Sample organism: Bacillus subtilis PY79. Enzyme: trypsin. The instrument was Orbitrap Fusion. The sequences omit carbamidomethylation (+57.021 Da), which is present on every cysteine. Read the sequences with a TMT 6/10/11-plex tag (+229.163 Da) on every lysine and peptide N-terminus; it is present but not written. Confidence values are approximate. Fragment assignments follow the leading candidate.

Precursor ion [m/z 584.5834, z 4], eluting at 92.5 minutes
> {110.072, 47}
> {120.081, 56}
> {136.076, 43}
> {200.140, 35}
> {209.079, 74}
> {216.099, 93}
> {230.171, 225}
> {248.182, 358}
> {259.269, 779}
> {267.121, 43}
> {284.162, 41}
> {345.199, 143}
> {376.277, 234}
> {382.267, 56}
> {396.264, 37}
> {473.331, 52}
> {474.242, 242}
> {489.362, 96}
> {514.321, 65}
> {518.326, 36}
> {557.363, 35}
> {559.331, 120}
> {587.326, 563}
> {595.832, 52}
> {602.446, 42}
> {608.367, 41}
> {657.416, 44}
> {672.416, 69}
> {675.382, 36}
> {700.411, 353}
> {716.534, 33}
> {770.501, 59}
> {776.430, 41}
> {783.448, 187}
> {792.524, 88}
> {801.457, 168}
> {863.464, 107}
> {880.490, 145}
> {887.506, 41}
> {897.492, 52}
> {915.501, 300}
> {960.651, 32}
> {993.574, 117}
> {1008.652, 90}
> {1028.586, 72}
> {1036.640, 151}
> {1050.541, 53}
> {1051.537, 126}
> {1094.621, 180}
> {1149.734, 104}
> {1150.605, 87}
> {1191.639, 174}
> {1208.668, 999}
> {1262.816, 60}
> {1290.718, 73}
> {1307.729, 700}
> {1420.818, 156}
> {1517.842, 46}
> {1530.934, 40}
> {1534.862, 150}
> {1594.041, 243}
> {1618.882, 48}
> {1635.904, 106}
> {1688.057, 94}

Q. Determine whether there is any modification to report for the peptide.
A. Yes - deamidation on N1.

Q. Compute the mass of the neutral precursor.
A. Applying (m/z − 1.00728) × 4 yields 2334.304 Da.

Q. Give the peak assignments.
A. int(TN) (216.10); intact tag (230.17); b1 (345.20); y1 (376.28); b2 (474.24); a3 (559.33); b3 (587.33); y8-18^2 (595.83); a4 (672.42); y3-17 (675.38); b4 (700.41); y4-17 (776.43); b5-18 (783.45); b5 (801.46); y5-17 (863.46); y5 (880.49); a6 (887.51); b6-18 (897.49); b6 (915.50); y6 (993.57); b7 (1028.59); y7 (1094.62); y8-17 (1191.64); y8 (1208.67); y9-17 (1290.72); y9 (1307.73); y10 (1420.82); y11-17 (1517.84); y11 (1534.86); y12-17 (1618.88); y12 (1635.90)

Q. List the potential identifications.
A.
1. N[Deamidated]ELITNLVNTLSTCRK (99%)

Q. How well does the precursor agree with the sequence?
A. Theoretical m/z = 584.5818, thus error = +2.7 ppm.

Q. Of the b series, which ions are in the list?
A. b1, b2, b3, b4, b5, b6 and b7.

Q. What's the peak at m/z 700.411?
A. At m/z 700.411 the ion is b4, which denotes the first 4 residues (NELI), charge 1+.

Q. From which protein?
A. Catalase X (katX, P94377), residues 473 to 488.